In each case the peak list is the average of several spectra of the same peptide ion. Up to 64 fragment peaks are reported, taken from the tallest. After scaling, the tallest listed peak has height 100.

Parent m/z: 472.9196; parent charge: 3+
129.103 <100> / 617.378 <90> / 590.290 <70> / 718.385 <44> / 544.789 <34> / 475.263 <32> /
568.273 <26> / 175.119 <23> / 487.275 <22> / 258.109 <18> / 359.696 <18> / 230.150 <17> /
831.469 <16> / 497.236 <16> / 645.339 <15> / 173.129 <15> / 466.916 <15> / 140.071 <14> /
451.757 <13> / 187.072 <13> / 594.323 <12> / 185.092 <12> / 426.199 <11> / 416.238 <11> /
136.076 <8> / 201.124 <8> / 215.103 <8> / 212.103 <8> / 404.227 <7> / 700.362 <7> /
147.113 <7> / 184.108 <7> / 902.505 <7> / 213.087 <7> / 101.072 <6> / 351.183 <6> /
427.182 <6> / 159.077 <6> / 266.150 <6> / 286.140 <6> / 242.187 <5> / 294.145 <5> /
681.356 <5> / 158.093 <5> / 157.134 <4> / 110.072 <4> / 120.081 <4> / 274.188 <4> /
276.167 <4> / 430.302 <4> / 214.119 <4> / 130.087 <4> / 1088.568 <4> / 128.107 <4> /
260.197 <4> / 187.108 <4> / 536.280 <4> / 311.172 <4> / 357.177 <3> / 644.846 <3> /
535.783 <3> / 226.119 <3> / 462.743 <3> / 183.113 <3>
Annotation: 175.119 = y1 +R | 276.167 = y2 +T | 404.227 = y3 +Q | 475.263 = y4 +A | 590.290 = y5 +D | 718.385 = y6 +K | 359.696 = y6^2 | 831.469 = y7 +L | 416.238 = y7^2 | 902.505 = y8 +A | 451.757 = y8^2 | 487.275 = y9^2 +A | 1088.568 = y10 +D | 544.789 = y10^2 | 594.323 = y11^2 +V | 644.846 = y12^2 +T | 158.093 = y1-NH3 | 351.183 = y6-NH3^2 | 535.783 = y10-H2O^2 | 536.280 = y10-NH3^2 | 212.103 = b2-H2O | 213.087 = b2-NH3 | 311.172 = b3-H2O | 426.199 = b4-H2O | 427.182 = b4-NH3 | 497.236 = b5-H2O | 568.273 = b6-H2O | 681.356 = b7-H2O | 462.743 = b9-H2O^2 | 101.072 = a1 | 466.916 = prec-H2O^3 | 159.077 = int(DA-CO) | 173.129 = int(TV-CO) | 183.113 = int(TV-H2O) | 187.072 = int(DA) | 187.108 = int(VD-CO) | 201.124 = int(TV) | 215.103 = int(VD) | 242.187 = int(LK) | 258.109 = int(DAA) | 286.140 = int(VDA) | 357.177 = int(VDAA)
Sequence: QTVDAALKDAQTR
Assignment confidence: 99%
PTMs: none
Molecular formula: C58H101N19O22
Explained intensity: 62%
Bonds covered: 12 of 12
Stretches of unproven order: none

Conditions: Sample source (organism): Escherichia coli. Peptide fragmentation: HCD.